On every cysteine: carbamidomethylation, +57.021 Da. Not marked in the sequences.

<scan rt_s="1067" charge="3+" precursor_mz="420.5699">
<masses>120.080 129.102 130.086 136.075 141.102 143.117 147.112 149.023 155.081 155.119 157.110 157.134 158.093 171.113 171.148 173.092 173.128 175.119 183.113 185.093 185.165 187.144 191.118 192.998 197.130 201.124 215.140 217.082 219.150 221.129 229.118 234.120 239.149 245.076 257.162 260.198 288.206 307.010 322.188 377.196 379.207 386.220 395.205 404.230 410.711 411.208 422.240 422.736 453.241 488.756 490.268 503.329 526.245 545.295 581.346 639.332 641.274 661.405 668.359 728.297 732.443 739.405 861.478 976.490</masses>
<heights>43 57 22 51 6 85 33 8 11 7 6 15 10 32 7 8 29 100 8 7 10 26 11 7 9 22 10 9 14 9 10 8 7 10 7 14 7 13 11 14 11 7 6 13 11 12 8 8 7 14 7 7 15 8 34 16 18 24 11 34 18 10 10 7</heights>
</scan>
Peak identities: a2 143.117, y1-H2O 157.110, y1-NH3 158.093, b2 171.113, y1 175.119, y8-H2O++ 422.240, y9++ 488.756, y4 503.329, y10++ 545.295, y6 661.405, y7 732.443, y8 861.478
Call: AVLDEAGTTVKR (confidence 0.99)
Molecular formula: C53H94N16O19; Calculated mass: 1258.6881 Da; Precursor error: -0.2 ppm; Matched intensity: 30%; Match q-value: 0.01

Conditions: Recorded for this sample: material: tomb wall material. The protease used was trypsin. Spectra from Orbitrap Exploris 480.